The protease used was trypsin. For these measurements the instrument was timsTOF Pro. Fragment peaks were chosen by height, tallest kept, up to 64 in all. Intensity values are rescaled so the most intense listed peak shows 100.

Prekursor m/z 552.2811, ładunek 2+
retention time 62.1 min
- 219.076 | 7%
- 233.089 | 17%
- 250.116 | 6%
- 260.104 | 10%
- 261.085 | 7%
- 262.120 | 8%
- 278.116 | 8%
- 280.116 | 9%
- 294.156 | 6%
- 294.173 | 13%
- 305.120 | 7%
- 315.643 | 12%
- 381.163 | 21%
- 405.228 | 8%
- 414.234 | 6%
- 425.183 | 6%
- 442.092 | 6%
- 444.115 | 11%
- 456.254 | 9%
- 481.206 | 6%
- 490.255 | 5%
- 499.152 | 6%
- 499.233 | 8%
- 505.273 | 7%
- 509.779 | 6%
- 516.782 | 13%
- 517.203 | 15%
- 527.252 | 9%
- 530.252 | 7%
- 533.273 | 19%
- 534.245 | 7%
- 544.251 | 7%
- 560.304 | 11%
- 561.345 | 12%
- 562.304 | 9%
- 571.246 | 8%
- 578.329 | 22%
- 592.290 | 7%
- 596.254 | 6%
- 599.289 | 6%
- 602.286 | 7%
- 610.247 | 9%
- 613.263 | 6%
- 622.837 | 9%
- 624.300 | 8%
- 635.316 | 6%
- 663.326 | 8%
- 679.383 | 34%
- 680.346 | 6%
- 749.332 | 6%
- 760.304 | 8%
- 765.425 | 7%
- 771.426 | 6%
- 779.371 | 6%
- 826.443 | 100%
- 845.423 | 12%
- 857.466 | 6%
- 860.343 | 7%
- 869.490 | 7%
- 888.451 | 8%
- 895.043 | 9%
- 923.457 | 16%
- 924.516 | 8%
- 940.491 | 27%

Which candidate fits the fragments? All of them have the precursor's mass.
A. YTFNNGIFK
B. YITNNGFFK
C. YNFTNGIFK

(C)
b and y ions matched: 2 for A, 1 for B and 6 for C.

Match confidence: 0.99
Peak labels:
826.44 y7
679.38 y6
940.49 y8
578.33 y5
923.46 y8-NH3
260.10 b2-H2O
278.12 b2
261.09 b2-NH3
425.18 b3
250.12 a2